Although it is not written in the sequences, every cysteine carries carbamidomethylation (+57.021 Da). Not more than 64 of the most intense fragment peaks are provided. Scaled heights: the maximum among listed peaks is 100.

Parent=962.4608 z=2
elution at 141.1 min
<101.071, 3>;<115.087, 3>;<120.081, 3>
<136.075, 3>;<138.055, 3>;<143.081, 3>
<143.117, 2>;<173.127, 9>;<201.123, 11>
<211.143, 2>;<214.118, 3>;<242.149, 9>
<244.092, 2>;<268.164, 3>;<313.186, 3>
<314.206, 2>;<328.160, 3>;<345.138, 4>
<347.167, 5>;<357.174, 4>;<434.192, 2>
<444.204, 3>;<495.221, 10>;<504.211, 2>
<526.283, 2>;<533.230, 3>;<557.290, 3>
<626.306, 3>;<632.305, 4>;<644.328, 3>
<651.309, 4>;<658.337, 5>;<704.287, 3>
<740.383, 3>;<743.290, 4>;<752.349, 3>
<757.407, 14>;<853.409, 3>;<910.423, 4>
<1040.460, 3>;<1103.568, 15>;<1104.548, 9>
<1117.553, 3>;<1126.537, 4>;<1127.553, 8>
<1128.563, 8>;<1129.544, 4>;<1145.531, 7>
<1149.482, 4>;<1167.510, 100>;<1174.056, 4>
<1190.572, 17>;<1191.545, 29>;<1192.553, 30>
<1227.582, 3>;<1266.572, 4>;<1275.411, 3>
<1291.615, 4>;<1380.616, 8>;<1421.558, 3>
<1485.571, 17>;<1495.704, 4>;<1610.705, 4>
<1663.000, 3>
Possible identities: {"SIITENVPCGTTGVTCSK": "secure"}
Precursor mass error: -0.4 ppm
Intensity explained: 45%
From protein: Mucin-2 (MUC2, Q02817)
Precursor neutral mass: 1922.907 Da
Residues whose order the peaks leave open: S1-I2, T4-E5, P8-C9, G13-V14, T15-K18
Assigned peaks:
<101.071, 3> [?];<115.087, 3> [?];<120.081, 3> [?]
<136.075, 3> [?];<138.055, 3> [?];<143.081, 3> [?]
<143.117, 2> [?];<173.127, 9> [a2];<201.123, 11> [b2]
<211.143, 2> [?];<214.118, 3> [internal-NV];<242.149, 9> [?]
<244.092, 2> [internal-EN];<268.164, 3> [?];<313.186, 3> [?]
<314.206, 2> [b3];<328.160, 3> [?];<345.138, 4> [internal-TEN]
<347.167, 5> [?];<357.174, 4> [?];<434.192, 2> [?]
<444.204, 3> [internal-TENV];<495.221, 10> [y4];<504.211, 2> [?]
<526.283, 2> [b5-18];<533.230, 3> [?];<557.290, 3> [?]
<626.306, 3> [?];<632.305, 4> [?];<644.328, 3> [?]
<651.309, 4> [y6];<658.337, 5> [b6];<704.287, 3> [?]
<740.383, 3> [b7-17];<743.290, 4> [?];<752.349, 3> [y7]
<757.407, 14> [b7];<853.409, 3> [y8];<910.423, 4> [y9]
<1040.460, 3> [?];<1103.568, 15> [?];<1104.548, 9> [?]
<1117.553, 3> [?];<1126.537, 4> [?];<1127.553, 8> [?]
<1128.563, 8> [?];<1129.544, 4> [?];<1145.531, 7> [?]
<1149.482, 4> [y11-18];<1167.510, 100> [y11];<1174.056, 4> [?]
<1190.572, 17> [?];<1191.545, 29> [?];<1192.553, 30> [?]
<1227.582, 3> [?];<1266.572, 4> [y12];<1275.411, 3> [?]
<1291.615, 4> [?];<1380.616, 8> [y13];<1421.558, 3> [?]
<1485.571, 17> [?];<1495.704, 4> [?];<1610.705, 4> [y15]
<1663.000, 3> [?]

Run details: Sample from Homo sapiens. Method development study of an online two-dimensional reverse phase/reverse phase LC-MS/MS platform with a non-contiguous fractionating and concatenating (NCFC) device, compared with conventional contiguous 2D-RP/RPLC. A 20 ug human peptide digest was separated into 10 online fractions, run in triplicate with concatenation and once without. Conditions of this sample: fraction: 03. Peptides were fragmented with HCD.